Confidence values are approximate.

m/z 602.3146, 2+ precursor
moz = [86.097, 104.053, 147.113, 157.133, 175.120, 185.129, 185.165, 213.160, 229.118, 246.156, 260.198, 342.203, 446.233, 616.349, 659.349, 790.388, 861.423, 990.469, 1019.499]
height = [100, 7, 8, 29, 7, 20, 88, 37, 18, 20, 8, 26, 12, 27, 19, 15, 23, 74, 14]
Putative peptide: LASGMQPC(+57.02)VIK (90%)
Calculated mass: 1202.6152 Da; Intensity explained: 39%; Bond coverage: 4 of 10; Protein match: Response regulator (PP_5324, Q88C59); Position in protein: 194-204; Taxon: Pseudomonas putida; Precursor neutral mass: 1202.615 Da
Ion assignments: immonium L/I 86.10, a2 157.13, y5 616.35, b2 185.13, y9 1019.50, y2 260.20, y1 147.11, immonium M 104.05
Probably co-isolated: IVEAMNVAAER [z=2] - y1 175.12, b2 213.16, b3 342.20, y4 446.23, y6 659.35, y7 790.39, y8 861.42, y9 990.47

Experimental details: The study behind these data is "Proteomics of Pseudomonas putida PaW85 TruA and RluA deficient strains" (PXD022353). The biological material was derived from Pseudomonas putida KT2440. Recorded for this sample: strain: PaW85 (KT2440 isogenic); material: whole cells; genotype: rluA deletion; medium: M9 glucose + casamino acids; time: mid-log phase. Proteins were cut into peptides with trypsin. Instrument used: LTQ Orbitrap XL.